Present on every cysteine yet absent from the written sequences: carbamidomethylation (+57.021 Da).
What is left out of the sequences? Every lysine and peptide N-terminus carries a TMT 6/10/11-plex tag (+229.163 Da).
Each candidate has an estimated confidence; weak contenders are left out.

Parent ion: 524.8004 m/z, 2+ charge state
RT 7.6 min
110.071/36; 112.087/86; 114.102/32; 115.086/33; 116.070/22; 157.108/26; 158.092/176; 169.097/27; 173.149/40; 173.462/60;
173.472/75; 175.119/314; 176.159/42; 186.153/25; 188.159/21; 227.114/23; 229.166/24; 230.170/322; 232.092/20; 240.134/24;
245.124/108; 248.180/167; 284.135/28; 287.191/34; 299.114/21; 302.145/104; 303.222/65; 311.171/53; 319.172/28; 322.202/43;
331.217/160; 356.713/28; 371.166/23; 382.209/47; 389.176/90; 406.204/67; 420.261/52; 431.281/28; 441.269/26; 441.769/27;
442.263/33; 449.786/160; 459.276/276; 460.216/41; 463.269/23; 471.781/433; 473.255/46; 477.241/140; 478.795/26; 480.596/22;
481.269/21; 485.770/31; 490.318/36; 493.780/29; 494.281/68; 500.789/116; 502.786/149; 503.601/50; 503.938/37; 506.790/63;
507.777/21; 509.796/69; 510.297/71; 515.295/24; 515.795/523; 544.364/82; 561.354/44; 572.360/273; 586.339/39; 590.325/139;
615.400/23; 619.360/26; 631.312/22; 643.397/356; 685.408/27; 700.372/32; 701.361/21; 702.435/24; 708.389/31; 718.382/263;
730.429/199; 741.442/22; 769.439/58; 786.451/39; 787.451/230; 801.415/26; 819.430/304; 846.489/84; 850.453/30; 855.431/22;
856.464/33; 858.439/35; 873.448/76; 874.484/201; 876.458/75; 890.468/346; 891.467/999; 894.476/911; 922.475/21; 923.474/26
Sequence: TQIASGSR
How sure: 99%
Precursor mass error: -1.3 ppm
Share of listed intensity explained: 45%
Bonds covered: 7 of 7
Protein's organism: Chaetomium thermophilum
Neutral mass: 1047.586 Da
Order taken from the database: none
Ions assigned:
112.087	Imm-R-NH3
157.108	y1-H2O
158.092	y1-NH3
175.119	y1
230.170	whole tag
232.092	int SGS
245.124	y2-NH3
302.145	y3-NH3
303.222	a1
319.172	y3
331.217	b1
389.176	y4-NH3
406.204	y4
431.281	a2
441.269	b2-H2O
459.276	b2
460.216	y5-NH3
477.241	y5
515.795	p-H2O++
544.364	a3
572.360	b3
590.325	y6
615.400	a4
643.397	b4
700.372	y7-H2O
701.361	y7-NH3
702.435	a5
718.382	y7
730.429	b5
769.439	b6-H2O
787.451	b6
846.489	a7
856.464	b7-H2O
874.484	b7

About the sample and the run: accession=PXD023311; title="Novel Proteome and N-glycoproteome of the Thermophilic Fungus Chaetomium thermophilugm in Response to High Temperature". This sample is of Thermochaetoides thermophila origin. Experimental condition: strain: CGMCC 3.17990; material: mycelium; medium: CCM medium; time: 3 days growth; temperature: 30, 50 and 55 °C mixed in one TMT set; fraction: 13. Proteins were digested with trypsin. The fragmentation method was HCD, and the measurements were made on Q Exactive Plus.